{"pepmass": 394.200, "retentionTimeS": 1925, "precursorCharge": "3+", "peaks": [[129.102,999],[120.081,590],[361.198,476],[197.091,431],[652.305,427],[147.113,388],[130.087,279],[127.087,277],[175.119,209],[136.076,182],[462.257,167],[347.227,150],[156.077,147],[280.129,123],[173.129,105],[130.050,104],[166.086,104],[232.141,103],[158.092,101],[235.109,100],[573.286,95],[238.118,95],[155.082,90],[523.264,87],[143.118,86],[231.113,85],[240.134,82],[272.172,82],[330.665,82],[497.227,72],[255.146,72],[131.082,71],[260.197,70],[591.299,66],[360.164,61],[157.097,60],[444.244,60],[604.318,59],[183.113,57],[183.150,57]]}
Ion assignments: y1 at 147.113; y2 at 260.197; y3 at 347.227; y4 at 462.257; y5 at 591.299; y1-H2O at 129.102; y1-NH3 at 130.087; y4-H2O at 444.244; y5-H2O at 573.286; a2 at 158.092; imm. F at 120.081
Assignment: NAKEFEDSIK (confidence 0.99)
Chemical formula: C51H81N13O19
Share of listed intensity explained: 43%
Cleavages seen: 5 of 9
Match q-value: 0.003

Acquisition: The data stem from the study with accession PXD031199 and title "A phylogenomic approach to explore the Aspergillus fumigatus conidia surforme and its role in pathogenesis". Sample details: material: conidial surface peptides (trypsin shaving); medium: potato dextrose agar. Peptides were produced with trypsin as the protease. MS instrument: Q Exactive HF.